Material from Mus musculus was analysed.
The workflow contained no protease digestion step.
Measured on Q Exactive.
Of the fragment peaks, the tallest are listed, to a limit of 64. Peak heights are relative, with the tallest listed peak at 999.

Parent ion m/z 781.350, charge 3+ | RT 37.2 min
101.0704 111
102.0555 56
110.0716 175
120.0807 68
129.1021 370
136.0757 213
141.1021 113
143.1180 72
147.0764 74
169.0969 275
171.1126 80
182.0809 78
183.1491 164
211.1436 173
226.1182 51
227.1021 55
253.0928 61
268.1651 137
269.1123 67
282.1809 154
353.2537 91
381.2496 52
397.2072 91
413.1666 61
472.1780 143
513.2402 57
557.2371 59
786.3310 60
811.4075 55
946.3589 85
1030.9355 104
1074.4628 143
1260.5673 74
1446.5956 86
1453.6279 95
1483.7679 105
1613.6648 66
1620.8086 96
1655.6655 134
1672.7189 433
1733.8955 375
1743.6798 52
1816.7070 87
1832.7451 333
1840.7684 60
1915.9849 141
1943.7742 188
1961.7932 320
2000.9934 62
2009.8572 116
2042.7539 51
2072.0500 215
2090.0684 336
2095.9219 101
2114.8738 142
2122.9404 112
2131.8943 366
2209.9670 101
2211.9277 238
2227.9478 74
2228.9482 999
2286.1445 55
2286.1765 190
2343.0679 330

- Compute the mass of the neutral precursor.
  M = (m/z − 1.00728) × 3 = 2341.028 Da.

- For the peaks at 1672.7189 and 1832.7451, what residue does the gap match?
  Gap 160.0262: cysteine (C) with carbamidomethylation, residue mass 160.0306.

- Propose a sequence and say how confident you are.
  LPAVEC(cam)PEGESVKC(cam)SVQHDSN
Estimated confidence: 99%

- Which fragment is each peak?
  101.07  immonium Q
102.06  immonium E
110.07  immonium H
141.10  int. PA-CO
143.12  int. AV-CO
169.10  int. PA
171.11  int. AV
183.15  a2
211.14  b2
227.10  int. PE
253.09  int. HD
268.17  int. PAV
282.18  b3
353.25  a4
381.25  b4
397.21  int. PAVE
413.17  int. PEGE
472.18  y4
557.24  int. PAVEC(cam)
786.33  y7
946.36  y8
1030.94  y18²⁺
1074.46  y9
1260.57  y11
1672.72  y15
1832.75  y16
1943.77  y17-H2O
1961.79  y17
2114.87  y19-NH3
2122.94  b19
2131.89  y19
2209.97  b20
2211.93  y20-NH3
2228.95  y20

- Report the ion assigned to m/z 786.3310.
  The peak at m/z 786.3310 is y7: the last 7 residues (SVQHDSN), charge 1+.

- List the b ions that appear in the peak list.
  b2, b3, b4, b19 and b20.

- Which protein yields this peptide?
  Ig alpha chain C region (P01878), residues 71 to 91 (shared; other genes: 4).